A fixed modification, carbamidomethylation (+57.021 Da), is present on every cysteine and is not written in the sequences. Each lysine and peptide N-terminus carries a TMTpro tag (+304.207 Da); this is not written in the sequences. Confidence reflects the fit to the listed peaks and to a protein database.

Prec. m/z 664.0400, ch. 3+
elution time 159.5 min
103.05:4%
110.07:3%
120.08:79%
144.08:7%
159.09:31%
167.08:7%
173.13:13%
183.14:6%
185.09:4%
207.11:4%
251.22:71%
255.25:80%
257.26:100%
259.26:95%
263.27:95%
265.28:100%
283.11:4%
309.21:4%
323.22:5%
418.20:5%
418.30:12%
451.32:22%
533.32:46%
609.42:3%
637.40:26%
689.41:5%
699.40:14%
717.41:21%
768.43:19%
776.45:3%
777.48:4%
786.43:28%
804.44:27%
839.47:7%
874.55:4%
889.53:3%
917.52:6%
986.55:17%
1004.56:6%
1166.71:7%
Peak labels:
* 120.08 = immonium F
* 533.32 = b2
* 159.09 = immonium W
* 786.43 = b5-H2O
* 804.44 = b5
* 637.40 = y2
* 451.32 = y1
* 717.41 = b4
* 768.43 = y3
* 986.55 = y5
* 699.40 = b4-H2O
* 418.30 = b1
* 839.47 = y4
* 917.52 = b6
* 1004.56 = b7
* 689.41 = a4
* 889.53 = a6
Call: IDPSSLSFAMWK (prob. 99%)
Formula: C80[13C]14H146N16[15N]4O24S
Mass error: +4.6 ppm
Matched intensity: 37%
Bonds covered: 10 of 11
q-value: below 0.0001
Protein: Scavenger receptor class B member 1 (SCARB1, Q60417)
Order taken from the database: P3-S4

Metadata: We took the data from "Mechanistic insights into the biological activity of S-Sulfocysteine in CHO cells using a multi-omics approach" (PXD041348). The sample comes from Cricetulus griseus. Conditions of this sample: run type: fraction series; strain: CHO-K1 GS; material: cells; extract: tryptic peptides, high pH reversed-phase fraction; fraction: fraction 4. Peptides were generated by digestion with trypsin. Instrument | timsTOF Pro.